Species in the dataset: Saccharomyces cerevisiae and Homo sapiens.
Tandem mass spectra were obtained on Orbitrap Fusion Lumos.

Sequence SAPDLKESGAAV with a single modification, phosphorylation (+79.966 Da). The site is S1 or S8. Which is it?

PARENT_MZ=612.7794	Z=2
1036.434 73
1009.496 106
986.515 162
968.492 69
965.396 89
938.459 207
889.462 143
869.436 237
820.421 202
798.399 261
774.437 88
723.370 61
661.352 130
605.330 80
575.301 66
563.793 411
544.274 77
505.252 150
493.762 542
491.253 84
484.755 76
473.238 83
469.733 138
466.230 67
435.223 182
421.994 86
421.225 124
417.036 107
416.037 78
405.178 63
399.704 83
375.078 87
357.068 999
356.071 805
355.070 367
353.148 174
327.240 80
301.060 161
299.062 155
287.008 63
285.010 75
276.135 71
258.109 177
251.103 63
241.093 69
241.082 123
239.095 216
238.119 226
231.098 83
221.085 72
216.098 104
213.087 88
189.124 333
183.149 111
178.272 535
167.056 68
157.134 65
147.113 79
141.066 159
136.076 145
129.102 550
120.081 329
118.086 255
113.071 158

Supporting ion data: y10++ at 493.762, y9 at 889.462 and y10 at 986.515. Fit: S1, not S8. The modified site is S1, giving S[+79.9663]APDLKESGAAV.

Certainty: very strong, 99%
Annotated peaks:
y1: 118.09
b2-H3PO4: 141.07
y2: 189.12
internal SGA: 216.10
b3-H3PO4: 238.12
b4-H3PO4: 353.15
b5-H3PO4: 466.23
b10-H3PO4++: 469.73
y10-H2O++: 484.76
y10++: 493.76
b11-H3PO4++: 505.25
prec-H3PO4++: 563.79
y7: 661.35
b7-H3PO4: 723.37
y8: 774.44
y9: 889.46
b10-H3PO4: 938.46
b9: 965.40
y10: 986.52
b11-H3PO4: 1009.50
b10: 1036.43